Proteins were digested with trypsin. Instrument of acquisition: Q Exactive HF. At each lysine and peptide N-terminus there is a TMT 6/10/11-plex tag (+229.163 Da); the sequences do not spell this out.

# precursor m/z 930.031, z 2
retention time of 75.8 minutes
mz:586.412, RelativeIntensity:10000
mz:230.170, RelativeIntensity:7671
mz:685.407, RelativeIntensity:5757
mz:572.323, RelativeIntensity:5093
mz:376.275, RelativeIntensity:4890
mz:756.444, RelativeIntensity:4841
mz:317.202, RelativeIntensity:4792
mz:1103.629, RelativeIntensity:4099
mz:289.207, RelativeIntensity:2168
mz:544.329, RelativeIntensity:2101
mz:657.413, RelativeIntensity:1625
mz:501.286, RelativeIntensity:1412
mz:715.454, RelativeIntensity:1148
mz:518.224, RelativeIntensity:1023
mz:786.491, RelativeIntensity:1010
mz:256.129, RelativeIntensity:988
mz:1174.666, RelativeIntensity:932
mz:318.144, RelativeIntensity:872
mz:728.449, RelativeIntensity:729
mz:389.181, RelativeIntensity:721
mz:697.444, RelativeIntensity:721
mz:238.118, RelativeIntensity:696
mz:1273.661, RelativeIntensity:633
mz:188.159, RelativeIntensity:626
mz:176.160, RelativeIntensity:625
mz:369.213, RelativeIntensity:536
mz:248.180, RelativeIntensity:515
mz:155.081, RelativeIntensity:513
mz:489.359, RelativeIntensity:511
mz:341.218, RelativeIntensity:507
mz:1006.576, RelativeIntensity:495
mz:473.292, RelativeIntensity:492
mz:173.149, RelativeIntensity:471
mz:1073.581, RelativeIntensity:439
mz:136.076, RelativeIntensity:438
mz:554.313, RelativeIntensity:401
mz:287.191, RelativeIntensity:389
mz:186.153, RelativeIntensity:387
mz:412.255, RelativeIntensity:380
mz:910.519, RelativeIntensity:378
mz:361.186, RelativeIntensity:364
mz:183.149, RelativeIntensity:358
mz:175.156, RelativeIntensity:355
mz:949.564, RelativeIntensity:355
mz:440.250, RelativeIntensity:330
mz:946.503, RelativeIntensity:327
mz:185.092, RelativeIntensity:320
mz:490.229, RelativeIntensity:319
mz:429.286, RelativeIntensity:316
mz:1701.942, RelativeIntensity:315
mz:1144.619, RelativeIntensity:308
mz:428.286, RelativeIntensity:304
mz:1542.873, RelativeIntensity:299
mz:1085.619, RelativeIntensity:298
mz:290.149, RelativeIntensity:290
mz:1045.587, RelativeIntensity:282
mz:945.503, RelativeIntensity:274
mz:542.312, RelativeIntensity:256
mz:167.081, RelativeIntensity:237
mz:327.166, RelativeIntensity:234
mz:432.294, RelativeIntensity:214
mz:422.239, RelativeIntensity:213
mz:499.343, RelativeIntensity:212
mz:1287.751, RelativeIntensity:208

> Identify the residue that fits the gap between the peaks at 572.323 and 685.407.
gap=113.084; residue=leucine or isoleucine (L/I); residue mass=113.084

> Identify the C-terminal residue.
K (lysine).

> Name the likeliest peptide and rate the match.
SPSALAPGYAEPLK (99%)

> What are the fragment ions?
imm(Y) at 136.076, int PG at 155.081, int PS-H2O at 167.081, int PS at 185.092, tag ion at 230.170, int PSA-H2O at 238.118, int PSA at 256.129, a(1) at 289.207, b(1) at 317.202, int PGY at 318.144, int PSAL at 369.213, y(1) at 376.275, int APGY at 389.181, int PSALA at 440.250, a(3) at 473.292, y(2) at 489.359, b(3) at 501.286, int PGYAE at 518.224, a(4) at 544.329, b(4)-H2O at 554.313, b(4) at 572.323, y(3) at 586.412, a(5) at 657.413, b(5) at 685.407, y(4)-H2O at 697.444, y(4) at 715.454, a(6) at 728.449, b(6) at 756.444, y(5) at 786.491, b(8) at 910.519, y(7) at 1006.576, a(9) at 1045.587, b(9) at 1073.581, y(8)-H2O at 1085.619, y(8) at 1103.629, b(10) at 1144.619, y(9) at 1174.666, b(11) at 1273.661, y(10) at 1287.751, y(13) at 1542.873

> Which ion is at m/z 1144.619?
The ion b(10) gives the peak at m/z 1144.619; it corresponds to the first 10 residues (SPSALAPGYA), charge 1+.

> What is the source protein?
Myozenin 3 (MYOZ3, F7CA91), residues 159 to 172.